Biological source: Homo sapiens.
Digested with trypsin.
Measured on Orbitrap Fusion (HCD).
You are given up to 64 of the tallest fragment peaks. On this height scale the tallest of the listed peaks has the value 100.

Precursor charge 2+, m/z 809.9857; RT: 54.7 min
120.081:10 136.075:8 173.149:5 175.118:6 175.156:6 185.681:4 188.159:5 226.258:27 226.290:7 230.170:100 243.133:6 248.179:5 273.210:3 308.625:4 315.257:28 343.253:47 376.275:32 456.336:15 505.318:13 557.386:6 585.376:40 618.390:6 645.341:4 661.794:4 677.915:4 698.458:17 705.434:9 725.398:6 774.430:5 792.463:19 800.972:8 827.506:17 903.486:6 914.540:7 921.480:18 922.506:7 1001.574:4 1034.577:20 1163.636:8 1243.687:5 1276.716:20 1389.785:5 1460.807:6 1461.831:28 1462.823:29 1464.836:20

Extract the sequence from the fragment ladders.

Converting the precursor at m/z 809.9857 (2+) to neutral mass gives 1617.957 Da.

y ladder, starting at 19.018 for water plus a proton, read from the C-terminus:
y1 376.275: +357.257 = K(+229.16)
y2 505.318: +129.043 = E
y3 618.390: +113.072 = L/I
y4 705.434: +87.044 = S
y5 792.463: +87.029 = S
y7 1034.577: +242.114 = a gap that could be E + L/I, or N + Q
y8 1163.636: +129.059 = E
y9 1276.716: +113.080 = L/I
Step from the last y ion to MH+: 342.25 = L/I with the terminal +229.16

From the N-terminus, the b series, with one proton (1.007) as its origin:
b1 343.253: +342.246 = L/I with the terminal +229.16
b2 456.336: +113.083 = L/I
b3 585.376: +129.040 = E
b4 698.458: +113.082 = L/I
b5 827.506: +129.048 = E
b6 914.540: +87.034 = S
b7 1001.574: +87.034 = S
b9 1243.687: +242.113 = a gap that could be E + L/I, or N + Q
Subtract the last b ion from the whole peptide (MH+, less water): 357.27 = K(+229.16)

Peptide: (tmt)-ILELESSLEK(tmt) | calculated mass: 1617.959 Da. These steps cannot tell L from I.

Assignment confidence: firm, 99%
Identified fragments: intact tag at 230.170 | b1 at 343.253 | b3 at 585.376 | y1 at 376.275 | a1 at 315.257 | y9 at 1276.716 | y7 at 1034.577 | y5 at 792.463 | b4 at 698.458 | b5 at 827.506 | b2 at 456.336 | y2 at 505.318 | y4 at 705.434 | parent-H2O 2+ at 800.972 | y8 at 1163.636 | b6 at 914.540 | a3 at 557.386 | y6-H2O at 903.486 | internal LE at 243.133 | y3 at 618.390 | b9 at 1243.687 | b7 at 1001.574